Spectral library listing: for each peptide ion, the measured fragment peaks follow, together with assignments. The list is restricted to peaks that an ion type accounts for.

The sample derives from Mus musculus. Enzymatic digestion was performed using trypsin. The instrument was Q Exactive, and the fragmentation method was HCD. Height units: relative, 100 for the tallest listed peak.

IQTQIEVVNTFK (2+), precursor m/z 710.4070
101.072 26 Imm-Q
102.056 8 Imm-E
120.081 46 Imm-F
129.103 36 y1-H2O
130.087 9 y1-NH3
147.113 24 y1
201.124 19 int(EV-CO)
212.103 11 int(QT-H2O)
225.123 31 b2-NH3
229.118 11 int(EV)
230.113 32 int(QT)
242.150 100 b2
294.182 12 y2
325.188 13 b3-H2O
343.198 22 b3
395.231 9 y3
509.271 17 y4
608.341 12 y5
644.844 12 y11-H2O^2
645.344 12 y11-NH3^2
707.404 14 y6
836.453 43 y7
949.543 34 y8
1077.589 14 y9
1161.612 8 y10-NH3
1178.648 68 y10
1306.701 8 y11
Reliability: 90%

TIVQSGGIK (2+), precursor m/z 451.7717
72.081 15 Imm-V
74.060 7 a1
84.045 4 Imm-Q-NH3
84.081 4 Imm-K-NH3
86.097 38 Imm-L/I
101.071 9 Imm-Q
129.103 8 y1-H2O
130.087 4 y1-NH3
147.113 6 y1
187.145 100 a2
197.128 2 b2-H2O
200.140 12 int(VQ-CO)
215.140 27 b2
228.135 5 int(VQ)
314.209 2 b3
315.167 1 int(VQS)
344.705 2 y7^2
374.242 2 y4
461.272 11 y5
571.316 2 y6-H2O
572.307 5 y6-NH3
589.331 9 y6
688.401 41 y7
801.487 2 y8
Reliability: 99%